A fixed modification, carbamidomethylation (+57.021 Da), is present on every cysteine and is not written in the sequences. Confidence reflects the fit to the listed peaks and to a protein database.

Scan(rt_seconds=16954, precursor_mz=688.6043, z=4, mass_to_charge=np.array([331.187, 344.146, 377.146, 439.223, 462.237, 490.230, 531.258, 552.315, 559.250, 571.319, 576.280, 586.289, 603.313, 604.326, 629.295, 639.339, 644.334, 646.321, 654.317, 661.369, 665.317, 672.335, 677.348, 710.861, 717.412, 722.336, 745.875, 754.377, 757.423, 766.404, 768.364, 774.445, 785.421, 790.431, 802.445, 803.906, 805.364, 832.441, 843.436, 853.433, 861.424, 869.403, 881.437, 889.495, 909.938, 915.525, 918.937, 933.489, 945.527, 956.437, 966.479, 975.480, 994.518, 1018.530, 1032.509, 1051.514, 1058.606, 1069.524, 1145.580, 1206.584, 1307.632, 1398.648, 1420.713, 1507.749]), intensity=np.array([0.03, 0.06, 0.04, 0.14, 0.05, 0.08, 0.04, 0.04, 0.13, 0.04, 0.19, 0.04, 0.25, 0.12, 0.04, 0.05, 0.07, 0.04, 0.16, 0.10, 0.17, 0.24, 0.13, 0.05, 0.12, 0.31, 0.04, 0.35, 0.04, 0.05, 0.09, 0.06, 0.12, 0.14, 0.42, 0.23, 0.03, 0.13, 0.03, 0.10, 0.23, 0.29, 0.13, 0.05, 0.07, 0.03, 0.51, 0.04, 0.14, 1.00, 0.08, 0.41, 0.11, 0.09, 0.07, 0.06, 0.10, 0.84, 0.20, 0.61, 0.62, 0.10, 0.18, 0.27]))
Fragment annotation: 439.223 [y3 +YEK] | 665.317 [y5 +PE] | 722.336 [y6 +G] | 869.403 [y7 +F] | 956.437 [y8 +S] | 1069.524 [y9 +L] | 1206.584 [y10 +H] | 1307.632 [y11 +T] | 654.317 [y11^2] | 1420.713 [y12 +L] | 710.861 [y12^2] | 1507.749 [y13 +S] | 754.377 [y13^2] | 803.906 [y14^2 +V] | 861.424 [y15^2 +D] | 918.937 [y16^2 +D] | 975.480 [y17^2 +L] | 462.237 [b4] | 576.280 [b5 +N] | 802.445 [b7 +IL] | 915.525 [b8 +L] | 1145.580 [b10 +DD] | 1051.514 [y9-H2O] | 909.938 [y16-H2O^2] | 966.479 [y17-H2O^2] | 559.250 [b5-NH3] | 672.335 [b6-NH3] | 785.421 [b7-NH3] | 933.489 [b17-NH3^2] | 344.146 [internal LDD] | 377.146 [internal DFN] | 490.230 [internal DFNI]
Match: AKDFNILLDDVSLTHLSFGPEYEK (prob. 0.99)
Formula: C126H191N29O40
Theoretical neutral mass: 2750.3803 Da
Share of listed intensity explained: 76%
Source protein: Prohibitin (BN1205_022550, B9PGD2)
Location: 164-187
Stretches of unproven order: A1-F4, P20-E21, Y22-K24

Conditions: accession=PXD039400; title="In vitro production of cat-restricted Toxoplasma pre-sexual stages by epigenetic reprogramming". Species listed for the study: Homo sapiens and Toxoplasma gondii RH. Sample conditions: strain: RH AP2XII-1 mAID / AP2XI-2 mAID; material: infected human foreskin fibroblast cells; genotype: AP2XII-1 and AP2XI-2 conditional double knockdown (auxin-inducible degron); treatment: indole-3-acetic acid (AP2 depletion); time: 48 h; medium: DMEM with 10% fetal bovine serum. Proteins were digested with trypsin. Instrument | Q Exactive HF.